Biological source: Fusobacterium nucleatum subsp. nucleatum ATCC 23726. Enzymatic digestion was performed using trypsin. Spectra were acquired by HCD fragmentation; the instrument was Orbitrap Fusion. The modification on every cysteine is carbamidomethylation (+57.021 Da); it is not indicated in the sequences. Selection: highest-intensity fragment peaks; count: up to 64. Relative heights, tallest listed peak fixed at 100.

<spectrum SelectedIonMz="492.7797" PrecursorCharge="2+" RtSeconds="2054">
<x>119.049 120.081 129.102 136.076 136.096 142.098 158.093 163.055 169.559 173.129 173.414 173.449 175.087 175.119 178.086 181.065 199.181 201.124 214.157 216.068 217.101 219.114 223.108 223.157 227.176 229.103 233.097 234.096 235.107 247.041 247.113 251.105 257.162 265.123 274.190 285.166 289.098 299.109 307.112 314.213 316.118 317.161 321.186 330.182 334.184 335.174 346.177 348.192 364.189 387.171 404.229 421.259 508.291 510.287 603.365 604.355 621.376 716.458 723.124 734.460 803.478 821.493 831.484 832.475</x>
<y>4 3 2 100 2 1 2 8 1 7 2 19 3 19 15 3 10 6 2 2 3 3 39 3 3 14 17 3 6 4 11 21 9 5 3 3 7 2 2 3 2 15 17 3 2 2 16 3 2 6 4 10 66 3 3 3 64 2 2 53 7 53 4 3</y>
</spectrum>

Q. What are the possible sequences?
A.
1. YSLLSFVR (high)

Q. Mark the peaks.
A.
175.12: y1
274.19: y2
421.26: y3
508.29: y4
621.38: y5
734.46: y6
821.49: y7
251.11: b2
364.19: b3
158.09: y1-NH3
257.16: y2-NH3
404.23: y3-NH3
603.37: y5-H2O
604.36: y5-NH3
803.48: y7-H2O
346.18: b3-H2O
223.11: a2
173.13: internal SL-CO
199.18: internal LL-CO
201.12: internal SL
217.10: internal SF-H2O
227.18: internal LL
235.11: internal SF
330.18: internal LSF-H2O
348.19: internal LSF
120.08: immonium F
136.08: immonium Y